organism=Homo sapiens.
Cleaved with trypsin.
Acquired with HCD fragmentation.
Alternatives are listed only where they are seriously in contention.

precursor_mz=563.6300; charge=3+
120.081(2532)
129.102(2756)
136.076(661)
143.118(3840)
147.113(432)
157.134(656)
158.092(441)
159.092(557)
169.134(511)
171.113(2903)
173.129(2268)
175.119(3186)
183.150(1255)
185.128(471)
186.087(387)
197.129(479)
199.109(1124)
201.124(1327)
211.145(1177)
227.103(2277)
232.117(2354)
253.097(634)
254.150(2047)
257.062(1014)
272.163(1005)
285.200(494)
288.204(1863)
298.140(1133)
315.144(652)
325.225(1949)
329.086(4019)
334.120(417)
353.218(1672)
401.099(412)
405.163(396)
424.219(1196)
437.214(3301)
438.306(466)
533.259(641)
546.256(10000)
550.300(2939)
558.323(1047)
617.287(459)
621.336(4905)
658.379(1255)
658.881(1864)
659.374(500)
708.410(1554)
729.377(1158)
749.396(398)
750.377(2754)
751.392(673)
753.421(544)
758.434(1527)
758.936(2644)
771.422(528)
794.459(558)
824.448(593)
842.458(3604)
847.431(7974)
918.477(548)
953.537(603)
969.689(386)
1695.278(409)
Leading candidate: LPVKWM(ox)APEALFDR
How sure: 0.90
Modifications: oxidation on M6
Theoretical neutral mass: 1687.8756 Da
Share of listed intensity explained: 42%
Bond coverage: 10 of 13
Peak labels: {"120.081": "imm F", "158.092": "y1-NH3", "159.092": "imm W", "175.119": "y1", "183.150": "a2", "211.145": "b2", "298.140": "internal APE", "325.225": "internal PVK", "424.219": "y7++", "437.214": "y3", "438.306": "b4", "533.259": "y9++", "550.300": "y4", "617.287": "y10-H2O++", "621.336": "y5", "729.377": "internal PVKWM(ox)A", "750.377": "y6", "771.422": "b6", "824.448": "b7-H2O", "842.458": "b7", "847.431": "y7", "918.477": "y8"}